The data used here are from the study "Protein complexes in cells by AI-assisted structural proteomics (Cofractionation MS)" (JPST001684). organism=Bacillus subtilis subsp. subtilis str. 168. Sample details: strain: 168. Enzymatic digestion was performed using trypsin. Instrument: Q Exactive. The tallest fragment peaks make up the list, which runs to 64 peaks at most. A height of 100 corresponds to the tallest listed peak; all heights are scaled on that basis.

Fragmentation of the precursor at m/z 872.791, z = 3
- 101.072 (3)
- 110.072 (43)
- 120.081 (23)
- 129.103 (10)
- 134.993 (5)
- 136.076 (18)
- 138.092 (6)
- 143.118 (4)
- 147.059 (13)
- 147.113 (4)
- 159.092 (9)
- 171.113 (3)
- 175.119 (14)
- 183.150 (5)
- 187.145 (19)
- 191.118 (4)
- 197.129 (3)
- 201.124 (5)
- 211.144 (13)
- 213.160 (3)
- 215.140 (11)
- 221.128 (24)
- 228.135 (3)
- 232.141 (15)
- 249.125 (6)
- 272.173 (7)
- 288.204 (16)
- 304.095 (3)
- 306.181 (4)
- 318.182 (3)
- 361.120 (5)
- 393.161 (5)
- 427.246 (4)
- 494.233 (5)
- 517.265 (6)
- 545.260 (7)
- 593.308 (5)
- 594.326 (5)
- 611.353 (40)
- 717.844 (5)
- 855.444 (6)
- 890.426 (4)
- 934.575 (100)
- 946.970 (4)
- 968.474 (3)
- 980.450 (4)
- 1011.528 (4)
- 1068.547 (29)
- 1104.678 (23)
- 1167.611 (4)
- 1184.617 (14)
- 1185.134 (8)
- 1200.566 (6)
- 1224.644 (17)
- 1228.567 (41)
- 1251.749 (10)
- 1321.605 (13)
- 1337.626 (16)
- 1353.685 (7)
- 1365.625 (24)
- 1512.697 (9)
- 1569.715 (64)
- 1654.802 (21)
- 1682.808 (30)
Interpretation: TFPSEREFYAHFGLPLIPPEIR
Certainty: 0.99
Modifications: none
Calculated mass: 2615.3536 Da
Matched intensity: 67%
Backbone bonds with an ion: 11 of 21
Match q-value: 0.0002
Identified fragments: 110.07 is imm(H); 120.08 is imm(F); 136.08 is imm(Y); 143.12 is internal GL-CO; 171.11 is internal GL; 175.12 is y1; 183.15 is internal LP-CO; 211.14 is internal LP; 221.13 is a2; 249.13 is b2; 288.20 is y2; 306.18 is y5²⁺; 318.18 is a3; 594.33 is y5-NH3; 611.35 is y5; 890.43 is b15²⁺; 934.58 is y8; 946.97 is b16²⁺; 1104.68 is y10; 1200.57 is a10; 1228.57 is b10; 1251.75 is y11; 1337.63 is a11; 1365.63 is b11; 1512.70 is b12; 1569.72 is b13; 1654.80 is a14; 1682.81 is b14